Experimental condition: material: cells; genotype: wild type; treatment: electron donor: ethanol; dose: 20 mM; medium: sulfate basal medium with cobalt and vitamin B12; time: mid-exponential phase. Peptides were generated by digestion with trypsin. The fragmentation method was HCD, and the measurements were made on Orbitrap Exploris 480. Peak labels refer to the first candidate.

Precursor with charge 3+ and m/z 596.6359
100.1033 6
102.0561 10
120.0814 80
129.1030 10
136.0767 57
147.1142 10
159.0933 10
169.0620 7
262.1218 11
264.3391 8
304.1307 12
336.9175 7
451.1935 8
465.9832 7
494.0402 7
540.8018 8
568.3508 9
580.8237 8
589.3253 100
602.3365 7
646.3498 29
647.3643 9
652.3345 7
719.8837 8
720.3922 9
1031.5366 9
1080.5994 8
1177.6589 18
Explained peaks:
- a1, 102.0561
- immonium F, 120.0814
- y1-H2O, 129.1030
- immonium Y, 136.0767
- y1, 147.1142
- immonium W, 159.0933
- b2-H2O, 169.0620
- internal FN, 262.1218
- y8^2, 540.8018
- y9^2, 589.3253
- y10^2, 646.3498
- y11^2, 719.8837
- y11^2 iso1, 720.3922
- y8, 1080.5994
- y9, 1177.6589
Putative peptide: EGYFNPTLVRDYWK (confidence 0.90)
Modifications: none
Formula: C85H118N20O23
Precursor error: +10.1 ppm
Explained intensity: 78%
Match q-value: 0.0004
Observed mass: 1786.886 Da